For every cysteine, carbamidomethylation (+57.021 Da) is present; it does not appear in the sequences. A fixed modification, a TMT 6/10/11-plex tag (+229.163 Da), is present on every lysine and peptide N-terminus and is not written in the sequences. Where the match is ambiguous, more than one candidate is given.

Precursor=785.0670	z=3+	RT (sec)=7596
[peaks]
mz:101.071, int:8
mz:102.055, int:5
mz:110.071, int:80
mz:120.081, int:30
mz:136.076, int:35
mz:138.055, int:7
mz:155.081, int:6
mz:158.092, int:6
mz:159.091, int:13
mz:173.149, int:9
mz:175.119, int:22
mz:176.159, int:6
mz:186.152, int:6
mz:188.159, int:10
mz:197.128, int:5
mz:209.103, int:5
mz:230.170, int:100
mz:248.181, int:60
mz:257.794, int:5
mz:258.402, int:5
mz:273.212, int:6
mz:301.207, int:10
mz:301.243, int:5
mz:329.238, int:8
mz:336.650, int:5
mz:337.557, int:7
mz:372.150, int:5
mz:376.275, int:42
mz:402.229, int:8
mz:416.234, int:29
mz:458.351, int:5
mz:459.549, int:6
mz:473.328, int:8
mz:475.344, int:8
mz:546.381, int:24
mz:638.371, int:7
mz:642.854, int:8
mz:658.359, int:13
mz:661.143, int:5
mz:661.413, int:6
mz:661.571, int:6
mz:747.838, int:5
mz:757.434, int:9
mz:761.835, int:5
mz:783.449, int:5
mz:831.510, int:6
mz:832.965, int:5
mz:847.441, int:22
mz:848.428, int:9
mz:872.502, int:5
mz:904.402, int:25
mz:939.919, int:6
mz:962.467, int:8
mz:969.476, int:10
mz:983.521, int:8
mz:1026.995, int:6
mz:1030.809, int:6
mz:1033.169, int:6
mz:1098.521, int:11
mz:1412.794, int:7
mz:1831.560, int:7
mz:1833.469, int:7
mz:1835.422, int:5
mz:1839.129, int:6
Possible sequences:
1) ADIEVACYGYEGIDAVK with a sodium ion in place of a proton (+21.982 Da); the site is not settled	0.90
Protein's organism: Mus musculus
Annotation: 376.275 -> y1+ | 475.344 -> y2+ | 546.381 -> y3+ | 661.413 -> y4+ | 831.510 -> y6+ | 969.476 -> y15++ | 1026.995 -> y16++ | 301.207 -> b1+ | 416.234 -> b2+ | 658.359 -> b4+ | 757.434 -> b5+ | 273.212 -> a1+ | 102.055 -> E immonium | 136.076 -> Y immonium | 230.170 -> intact tag

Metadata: Taxon: Mus musculus. Protein cleavage by trypsin. Tandem mass spectra were obtained on Q Exactive by means of HCD fragmentation.